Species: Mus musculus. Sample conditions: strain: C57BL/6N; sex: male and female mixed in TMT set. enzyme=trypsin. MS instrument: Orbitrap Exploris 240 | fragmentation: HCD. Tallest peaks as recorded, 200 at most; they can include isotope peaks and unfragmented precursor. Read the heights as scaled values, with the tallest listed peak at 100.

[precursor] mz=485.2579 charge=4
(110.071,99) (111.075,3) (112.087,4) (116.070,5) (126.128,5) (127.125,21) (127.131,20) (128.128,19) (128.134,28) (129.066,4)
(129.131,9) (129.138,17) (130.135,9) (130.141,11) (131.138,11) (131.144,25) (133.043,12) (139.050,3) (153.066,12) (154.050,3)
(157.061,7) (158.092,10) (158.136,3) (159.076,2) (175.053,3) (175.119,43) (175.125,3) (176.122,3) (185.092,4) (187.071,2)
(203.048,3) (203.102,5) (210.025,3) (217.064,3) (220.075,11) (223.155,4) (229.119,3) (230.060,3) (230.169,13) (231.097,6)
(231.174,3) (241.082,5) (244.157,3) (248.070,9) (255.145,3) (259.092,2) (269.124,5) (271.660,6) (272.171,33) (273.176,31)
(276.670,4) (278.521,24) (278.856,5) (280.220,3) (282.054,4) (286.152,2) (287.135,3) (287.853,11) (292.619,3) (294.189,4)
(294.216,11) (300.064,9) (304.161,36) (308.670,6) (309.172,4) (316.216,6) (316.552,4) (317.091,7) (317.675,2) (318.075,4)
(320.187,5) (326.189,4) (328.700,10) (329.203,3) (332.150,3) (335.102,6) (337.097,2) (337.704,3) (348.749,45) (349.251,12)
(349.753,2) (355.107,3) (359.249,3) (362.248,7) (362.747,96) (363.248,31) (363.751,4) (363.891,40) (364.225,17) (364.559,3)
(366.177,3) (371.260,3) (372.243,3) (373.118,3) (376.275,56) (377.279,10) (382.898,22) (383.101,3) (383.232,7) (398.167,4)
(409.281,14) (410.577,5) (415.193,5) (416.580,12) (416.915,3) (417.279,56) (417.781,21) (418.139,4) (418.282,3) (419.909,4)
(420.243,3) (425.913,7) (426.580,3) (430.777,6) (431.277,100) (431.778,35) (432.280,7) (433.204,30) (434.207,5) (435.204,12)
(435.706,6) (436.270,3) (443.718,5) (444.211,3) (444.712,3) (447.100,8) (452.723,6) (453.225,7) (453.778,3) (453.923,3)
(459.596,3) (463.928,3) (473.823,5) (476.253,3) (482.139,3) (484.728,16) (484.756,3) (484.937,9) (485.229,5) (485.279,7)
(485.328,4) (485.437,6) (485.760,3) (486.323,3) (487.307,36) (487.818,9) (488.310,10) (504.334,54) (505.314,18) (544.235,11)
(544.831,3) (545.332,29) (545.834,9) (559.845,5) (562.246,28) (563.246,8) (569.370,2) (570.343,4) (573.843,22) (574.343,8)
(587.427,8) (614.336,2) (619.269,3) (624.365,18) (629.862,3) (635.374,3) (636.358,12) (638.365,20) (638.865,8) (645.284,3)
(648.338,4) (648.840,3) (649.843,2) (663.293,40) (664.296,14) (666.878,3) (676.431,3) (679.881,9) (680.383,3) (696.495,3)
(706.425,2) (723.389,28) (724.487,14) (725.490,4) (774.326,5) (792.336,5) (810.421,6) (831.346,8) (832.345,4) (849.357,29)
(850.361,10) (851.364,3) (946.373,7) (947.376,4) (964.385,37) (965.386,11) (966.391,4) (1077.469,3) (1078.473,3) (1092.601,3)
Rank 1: (+229.16)-K(+229.16)HHLDGETEEER
How sure: firm
Mods: a TMT 6/10/11-plex tag on the N-terminus and a TMT 6/10/11-plex tag on K1
Monoisotopic mass: 1937.0008 Da
Intensity explained: 57%
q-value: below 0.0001
Organism: Mus musculus
Observed mass: 1937.002 Da
What each peak is: immonium H = 110.07 | immonium H iso1 = 111.08 | immonium R-NH3 = 112.09 | reporter ion = 126.13 | reporter ion = 127.13 | reporter ion = 127.13 | reporter ion = 128.13 | reporter ion = 128.13 | reporter ion = 129.13 | reporter ion = 129.14 | reporter ion = 130.14 | reporter ion = 130.14 | reporter ion = 131.14 | reporter ion = 131.14 | y1-NH3 = 158.09 | internal-GE-CO = 159.08 | y1 = 175.12 | y1 iso1 = 176.12 | internal-GE = 187.07 | internal-ET-CO = 203.10 | internal-LD = 229.12 | tag ion = 230.17 | internal-ET = 231.10 | tag ion iso1 = 231.17 | internal-EE-H2O = 241.08 | internal-EE = 259.09 | y2-H2O = 286.15 | y2-NH3 = 287.14 | b3^3 = 287.85 | b1^2 = 294.22 | y2 = 304.16 | y5^2 = 332.15 | b2^2 = 362.75 | b2^2 iso1 = 363.25 | b2^2 iso2 = 363.75 | b5^3 = 363.89 | b5^3 iso1 = 364.23 | b5^3 iso2 = 364.56 | internal-HLD = 366.18 | b6^3 = 382.90 | b6^3 iso1 = 383.23 | y3-H2O = 415.19 | b7^3 = 425.91 | b3^2 = 431.28 | b3^2 iso1 = 431.78 | b3^2 iso2 = 432.28 | y3 = 433.20 | y3 iso1 = 434.21 | b8^3 = 459.60 | b4^2 = 487.82 | y4-H2O = 544.24 | b5^2 = 545.33 | b5^2 iso1 = 545.83 | y4 = 562.25 | y4 iso1 = 563.25 | b6^2 = 573.84 | b6^2 iso1 = 574.34 | b1 = 587.43 | b7^2 = 638.37 | b7^2 iso1 = 638.87 | y5-H2O = 645.28 | y5 = 663.29 | y5 iso1 = 664.30 | b8-H2O^2 = 679.88 | b8-H2O^2 iso1 = 680.38 | a2 = 696.50 | b2 = 724.49 | b2 iso1 = 725.49 | y6-H2O = 774.33 | y6 = 792.34 | y7-H2O = 831.35 | y7-H2O iso1 = 832.35 | y7 = 849.36 | y7 iso1 = 850.36 | y7 iso2 = 851.36 | y8-H2O = 946.37 | y8-H2O iso1 = 947.38 | y8 = 964.39 | y8 iso1 = 965.39 | y8 iso2 = 966.39 | y9 = 1077.47 | y9 iso1 = 1078.47